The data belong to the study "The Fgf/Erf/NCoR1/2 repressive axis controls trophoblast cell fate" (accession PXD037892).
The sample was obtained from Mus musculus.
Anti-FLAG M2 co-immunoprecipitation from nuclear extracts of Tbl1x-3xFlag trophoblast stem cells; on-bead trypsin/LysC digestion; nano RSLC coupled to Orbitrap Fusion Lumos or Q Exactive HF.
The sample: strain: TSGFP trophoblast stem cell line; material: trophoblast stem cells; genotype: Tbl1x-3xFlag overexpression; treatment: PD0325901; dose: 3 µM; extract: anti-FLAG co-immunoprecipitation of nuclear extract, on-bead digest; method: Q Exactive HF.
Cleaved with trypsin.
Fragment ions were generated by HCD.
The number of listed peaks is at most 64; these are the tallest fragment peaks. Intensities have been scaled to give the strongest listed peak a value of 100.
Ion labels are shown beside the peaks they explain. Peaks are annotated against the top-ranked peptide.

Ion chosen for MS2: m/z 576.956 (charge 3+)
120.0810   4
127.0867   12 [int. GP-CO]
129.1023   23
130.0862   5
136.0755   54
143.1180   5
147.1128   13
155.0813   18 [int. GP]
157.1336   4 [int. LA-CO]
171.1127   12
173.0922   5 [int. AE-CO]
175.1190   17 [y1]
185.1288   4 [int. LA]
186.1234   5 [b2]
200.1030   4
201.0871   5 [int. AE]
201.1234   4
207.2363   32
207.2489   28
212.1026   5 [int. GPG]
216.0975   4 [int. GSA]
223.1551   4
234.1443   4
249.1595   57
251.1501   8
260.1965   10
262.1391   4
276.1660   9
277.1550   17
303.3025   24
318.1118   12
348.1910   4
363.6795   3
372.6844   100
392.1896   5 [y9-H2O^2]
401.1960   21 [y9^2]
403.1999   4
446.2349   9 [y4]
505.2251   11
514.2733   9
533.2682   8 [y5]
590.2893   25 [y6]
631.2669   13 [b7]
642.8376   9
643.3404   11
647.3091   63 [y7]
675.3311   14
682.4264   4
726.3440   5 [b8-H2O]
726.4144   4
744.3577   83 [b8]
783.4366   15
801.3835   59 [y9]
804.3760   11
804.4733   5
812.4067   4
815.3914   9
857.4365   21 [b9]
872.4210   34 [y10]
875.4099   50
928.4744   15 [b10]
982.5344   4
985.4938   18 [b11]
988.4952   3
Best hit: GKGDGSELLAGPGGSAAER (almost certain, 99%)
Chemical formula: C70H117N23O28; Monoisotopic mass: 1727.8438 Da; Protein's organism: Mus musculus; Precursor neutral mass: 1727.846 Da; Residues the ladder does not order: G1-K2, G3-E7, A16-E18